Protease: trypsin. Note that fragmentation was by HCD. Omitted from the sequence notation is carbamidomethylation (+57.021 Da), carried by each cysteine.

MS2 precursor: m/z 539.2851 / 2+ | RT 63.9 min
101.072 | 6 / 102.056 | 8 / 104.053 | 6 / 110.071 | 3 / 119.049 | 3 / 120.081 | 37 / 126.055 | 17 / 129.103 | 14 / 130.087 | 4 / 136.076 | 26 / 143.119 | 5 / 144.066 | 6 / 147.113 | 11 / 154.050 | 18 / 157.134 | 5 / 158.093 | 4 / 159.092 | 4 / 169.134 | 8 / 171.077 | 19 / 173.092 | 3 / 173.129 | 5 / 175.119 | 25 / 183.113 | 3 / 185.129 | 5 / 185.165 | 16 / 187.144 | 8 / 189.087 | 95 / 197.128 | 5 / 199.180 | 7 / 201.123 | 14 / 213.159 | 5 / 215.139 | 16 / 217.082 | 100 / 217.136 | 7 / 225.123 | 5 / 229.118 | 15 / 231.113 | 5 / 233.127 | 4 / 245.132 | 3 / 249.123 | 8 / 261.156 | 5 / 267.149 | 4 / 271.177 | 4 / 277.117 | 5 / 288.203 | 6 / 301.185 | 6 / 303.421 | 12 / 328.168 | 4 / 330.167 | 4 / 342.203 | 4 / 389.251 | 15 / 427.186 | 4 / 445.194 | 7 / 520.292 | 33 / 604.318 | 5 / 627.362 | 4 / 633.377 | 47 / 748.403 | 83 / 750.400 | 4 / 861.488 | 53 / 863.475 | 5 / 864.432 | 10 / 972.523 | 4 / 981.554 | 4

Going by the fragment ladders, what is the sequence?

The precursor's neutral mass is 1076.556 Da, given m/z 539.2851 and charge 2+.

y ions in order from the C-terminus, measured from water plus a proton (19.018):
y1 175.119: +156.101 = R
y2 288.203: +113.084 = L/I
y3 389.251: +101.048 = T
y4 520.292: +131.041 = M
y5 633.377: +113.085 = L/I
y6 748.403: +115.026 = D
y7 861.488: +113.085 = L/I
MH+ exceeds the last y ion by 216.07, corresponding to possibly D + T, or E + S

The b series goes from the N-terminus, and its starting value is a proton (1.007):
b2 217.082: +216.075 = possibly D + T, or E + S
b3 330.167: +113.085 = L/I
b4 445.194: +115.027 = D

From these steps alone: (216.075 Da)LDLMTLR. Any L could be I.

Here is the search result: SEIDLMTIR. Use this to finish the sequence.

216.075 = SE (calculated 216.075)
Its calculated mass is 1076.554 Da, and the precursor gives 1076.556.

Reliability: almost certain
Peak labels: y1 = 175.119; y2 = 288.203; y3 = 389.251; y4 = 520.292; y5 = 633.377; y6 = 748.403; y7 = 861.488; b2 = 217.082; b3 = 330.167; b4 = 445.194; y1-NH3 = 158.093; y2-NH3 = 271.177; y8-H2O = 972.523; b4-H2O = 427.186; a2 = 189.087; int TI-CO = 187.144; int TI-H2O = 197.128; int ID-CO = 201.123; int TI = 215.139; int LM-CO = 217.136; int ID = 229.118; int LM = 245.132; int IDL = 342.203; immonium E = 102.056; immonium M = 104.053